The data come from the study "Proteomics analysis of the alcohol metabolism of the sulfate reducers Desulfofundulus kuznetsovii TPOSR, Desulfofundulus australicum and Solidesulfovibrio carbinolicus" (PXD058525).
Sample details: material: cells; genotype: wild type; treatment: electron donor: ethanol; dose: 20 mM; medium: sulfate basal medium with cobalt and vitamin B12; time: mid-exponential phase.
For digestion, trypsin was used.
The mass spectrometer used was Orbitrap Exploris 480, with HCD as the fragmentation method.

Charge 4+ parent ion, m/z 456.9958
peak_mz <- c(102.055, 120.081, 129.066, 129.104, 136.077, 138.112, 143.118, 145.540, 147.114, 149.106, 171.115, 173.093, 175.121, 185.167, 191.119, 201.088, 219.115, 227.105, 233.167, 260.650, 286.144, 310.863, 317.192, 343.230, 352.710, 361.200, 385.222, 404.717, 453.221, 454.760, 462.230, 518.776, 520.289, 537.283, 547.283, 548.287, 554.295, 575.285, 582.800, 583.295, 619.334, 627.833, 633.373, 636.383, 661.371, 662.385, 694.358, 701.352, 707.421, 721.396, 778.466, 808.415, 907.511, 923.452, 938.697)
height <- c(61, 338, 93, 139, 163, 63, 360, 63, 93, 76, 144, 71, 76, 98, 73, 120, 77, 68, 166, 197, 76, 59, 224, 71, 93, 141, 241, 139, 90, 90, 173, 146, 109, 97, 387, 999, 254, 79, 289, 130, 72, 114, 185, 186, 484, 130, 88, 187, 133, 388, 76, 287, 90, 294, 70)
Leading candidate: IRDYLAGLDSPEKGYK
Match confidence: 99%
Chemical formula: C82H129N21O26
Intensity explained: 58%
Bonds covered: 9 of 15
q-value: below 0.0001
Protein: Branched chain amino acid ABC transporter substrate-binding protein (C3Y92_10800, A0A4P6HKD2)
Residues: 337-352
Precursor neutral mass: 1823.954 Da
Stretches of unproven order: I1-D3, P11-Y15
Matched peaks: 548.287 b4; 661.371 b5; 721.396 y6; 547.283 y10++; 143.118 internal GL-CO; 923.452 y8; 582.800 y11++; 385.222 b3; 633.373 a5; 462.230 y8++; 136.077 Y immonium; 518.776 y9++; 171.115 internal GL; 361.200 y6++; 129.104 y1-H2O; 404.717 y7++; 520.289 a4; 147.114 y1; 129.066 internal AG; 453.221 y8-H2O++; 575.285 internal PEKGY; 286.144 internal GLD; 227.105 internal PE; 102.055 E immonium
Likely interfering peptide: LFAEEAAGLYRK (3+, m/z 456.59): 636.383 y5; 707.421 y6; 778.466 y7; 907.511 y8